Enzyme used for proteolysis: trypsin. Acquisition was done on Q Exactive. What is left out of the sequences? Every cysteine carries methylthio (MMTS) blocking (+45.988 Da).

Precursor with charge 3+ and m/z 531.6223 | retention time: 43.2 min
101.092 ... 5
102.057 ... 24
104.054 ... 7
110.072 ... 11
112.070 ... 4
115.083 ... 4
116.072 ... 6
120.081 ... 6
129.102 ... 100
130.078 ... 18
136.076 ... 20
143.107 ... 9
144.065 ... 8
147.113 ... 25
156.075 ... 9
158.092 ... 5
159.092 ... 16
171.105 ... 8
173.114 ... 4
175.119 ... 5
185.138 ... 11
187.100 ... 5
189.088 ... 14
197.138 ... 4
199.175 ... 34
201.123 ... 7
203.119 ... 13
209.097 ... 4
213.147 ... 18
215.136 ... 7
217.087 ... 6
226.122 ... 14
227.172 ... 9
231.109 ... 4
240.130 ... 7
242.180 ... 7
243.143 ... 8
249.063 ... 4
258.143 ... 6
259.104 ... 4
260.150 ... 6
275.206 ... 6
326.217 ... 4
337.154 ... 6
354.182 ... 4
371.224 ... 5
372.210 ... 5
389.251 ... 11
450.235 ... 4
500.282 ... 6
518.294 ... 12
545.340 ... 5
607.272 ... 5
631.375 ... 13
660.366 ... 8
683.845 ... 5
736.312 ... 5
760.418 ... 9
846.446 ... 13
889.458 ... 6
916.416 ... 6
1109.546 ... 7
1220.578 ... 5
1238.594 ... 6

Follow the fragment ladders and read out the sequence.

Neutral precursor mass: 1591.845 Da, from m/z 531.6223 at charge 3+.

y ladder (C-terminus first), start = water + proton (19.018):
y1 147.113: +128.095 = K
y2 275.206: +128.093 = K
y3 389.251: +114.045 = N
y4 518.294: +129.043 = E
y5 631.375: +113.081 = L/I
y6 760.418: +129.043 = E
y7 889.458: +129.040 = E
y9 1109.546: +220.088 = maybe G + Y; order not shown
y10 1238.594: +129.048 = E
From the last y ion up to MH+: 354.26 = a gap of unknown composition

These steps get as far as [354.26]E[220.088]EELENKK, leaving the gaps open. Any L could be I.

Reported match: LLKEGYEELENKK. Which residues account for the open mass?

LLK weighs 354.263, for the gap of 354.26.
GY weighs 220.085, for the gap of 220.088.
Calculated mass 1591.846 Da; observed 1591.845 Da.

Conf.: 99%
Labelled peaks:
129.10: y1-H2O
136.08: imm(Y)
147.11: y1
227.17: b2
275.21: y2
389.25: y3
500.28: y4-H2O
518.29: y4
631.38: y5
683.85: y11²⁺
760.42: y6
889.46: y7
1109.55: y9
1220.58: y10-H2O
1238.59: y10